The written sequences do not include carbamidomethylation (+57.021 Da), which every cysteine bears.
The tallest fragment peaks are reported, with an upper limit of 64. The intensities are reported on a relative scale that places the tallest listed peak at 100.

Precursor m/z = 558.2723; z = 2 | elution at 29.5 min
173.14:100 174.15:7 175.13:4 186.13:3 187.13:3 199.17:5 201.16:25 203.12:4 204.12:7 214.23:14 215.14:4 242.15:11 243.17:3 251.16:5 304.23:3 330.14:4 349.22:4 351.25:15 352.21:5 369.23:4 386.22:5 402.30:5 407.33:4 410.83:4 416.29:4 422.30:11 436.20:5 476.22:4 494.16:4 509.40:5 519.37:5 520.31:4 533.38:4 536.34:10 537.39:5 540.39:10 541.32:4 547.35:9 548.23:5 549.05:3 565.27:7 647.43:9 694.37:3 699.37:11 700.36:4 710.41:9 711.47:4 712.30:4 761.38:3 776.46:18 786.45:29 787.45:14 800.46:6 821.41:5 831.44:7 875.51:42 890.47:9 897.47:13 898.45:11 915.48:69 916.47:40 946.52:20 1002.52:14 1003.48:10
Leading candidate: SIESYNAFGK, 99%
Mods: none | Mass error: +0.5 ppm | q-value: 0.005 | Residues whose order the peaks leave open: S1-I2, G9-K10
Assigned peaks:
173.14 100 a2
174.15 7 ?
175.13 4 ?
186.13 3 y2-H2O
187.13 3 ?
199.17 5 ?
201.16 25 b2
203.12 4 ?
204.12 7 y2
214.23 14 ?
215.14 4 ?
242.15 11 ?
243.17 3 ?
251.16 5 ?
304.23 3 ?
330.14 4 b3
349.22 4 ?
351.25 15 y3
352.21 5 y3 iso1
369.23 4 ?
386.22 5 ?
402.30 5 ?
407.33 4 ?
410.83 4 ?
416.29 4 ?
422.30 11 y4
436.20 5 ?
476.22 4 ?
494.16 4 ?
509.40 5 ?
519.37 5 y5-NH3
520.31 4 ?
533.38 4 ?
536.34 10 y5
537.39 5 y5 iso1
540.39 10 ?
541.32 4 ?
547.35 9 ?
548.23 5 ?
549.05 3 ?
565.27 7 ?
647.43 9 ?
694.37 3 b6
699.37 11 y6
700.36 4 y6 iso1
710.41 9 ?
711.47 4 ?
712.30 4 ?
761.38 3 ?
776.46 18 ?
786.45 29 y7
787.45 14 y7 iso1
800.46 6 ?
821.41 5 ?
831.44 7 ?
875.51 42 ?
890.47 9 ?
897.47 13 y8-H2O
898.45 11 ?
915.48 69 y8
916.47 40 y8 iso1
946.52 20 ?
1002.52 14 ?
1003.48 10 ?

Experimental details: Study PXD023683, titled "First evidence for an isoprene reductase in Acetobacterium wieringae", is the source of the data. The sample: organism: enrichment culture (Acetobacterium wieringae and Comamonas sp.); material: cells; medium: H2/bicarbonate minimal medium; treatment: isoprene; time: 10 days. Cleavage enzyme: trypsin. For these measurements the instrument was Orbitrap Fusion Lumos and fragmentation was done by HCD. Low-resolution MS/MS; allow 0.5 m/z on fragment masses.